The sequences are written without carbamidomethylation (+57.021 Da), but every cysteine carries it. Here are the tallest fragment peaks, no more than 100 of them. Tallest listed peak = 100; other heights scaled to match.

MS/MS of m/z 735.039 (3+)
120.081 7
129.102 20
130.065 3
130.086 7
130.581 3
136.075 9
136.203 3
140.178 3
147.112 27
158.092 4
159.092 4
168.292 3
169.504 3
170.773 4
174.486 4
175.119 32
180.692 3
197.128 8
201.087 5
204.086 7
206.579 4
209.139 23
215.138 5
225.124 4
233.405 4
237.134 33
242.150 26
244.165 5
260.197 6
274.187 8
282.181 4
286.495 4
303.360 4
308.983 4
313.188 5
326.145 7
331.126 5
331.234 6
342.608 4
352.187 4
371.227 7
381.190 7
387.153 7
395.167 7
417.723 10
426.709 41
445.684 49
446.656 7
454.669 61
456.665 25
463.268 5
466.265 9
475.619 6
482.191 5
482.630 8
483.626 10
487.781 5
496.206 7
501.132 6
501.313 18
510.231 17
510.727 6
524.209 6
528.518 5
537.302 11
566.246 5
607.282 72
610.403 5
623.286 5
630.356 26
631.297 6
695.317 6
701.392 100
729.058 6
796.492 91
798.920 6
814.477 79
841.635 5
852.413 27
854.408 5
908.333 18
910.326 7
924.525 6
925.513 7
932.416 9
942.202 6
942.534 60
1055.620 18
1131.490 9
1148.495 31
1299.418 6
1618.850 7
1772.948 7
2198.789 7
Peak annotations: 175.119 y(1) +R, 274.187 y(2) +V, 501.313 y(4) +NL, 630.356 y(5) +E, 701.392 y(6) +A, 814.477 y(7) +I, 942.534 y(8) +Q, 1055.620 y(9) +I, 798.920 y(14)^2, 237.134 b(2) +HV, 381.190 b(4) +SG, 607.282 b(6) +PE, 932.416 b(9) +PNN, 510.231 b(10)^2 +S, 1148.495 b(11) +E, 631.297 b(12)^2 +I, 695.317 b(13)^2 +Q, 158.092 y(1)-NH3, 924.525 y(8)-H2O, 925.513 y(8)-NH3, 209.139 a(2), 201.087 internal AE, 242.150 internal IQ, 313.188 internal QIA, 326.145 internal PNN, 331.126 internal NSE
Peptide matches:
1. HVSGPEPNNSEIQIAENLVR: 99%
Molecular formula: C93H151N29O33
Backbone bonds with an ion: 13 of 19
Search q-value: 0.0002
Protein's organism: Saccharomyces cerevisiae
Order not shown by the fragments: H1-V2, S3-G4, P5-E6, P7-N9, N17-L18

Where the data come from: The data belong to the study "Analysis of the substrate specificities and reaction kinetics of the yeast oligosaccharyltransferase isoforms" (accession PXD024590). Material from Saccharomyces cerevisiae was analysed. Sample details: strain: BY4742 derivative; material: purified oligosaccharyltransferase complex; genotype: OST3 complex only (ost6 deletion, OST3 overexpression, OST4-1D4 tag); extract: tryptic peptides, EndoH deglycosylated. enzyme=trypsin. These are HCD spectra acquired on Q Exactive.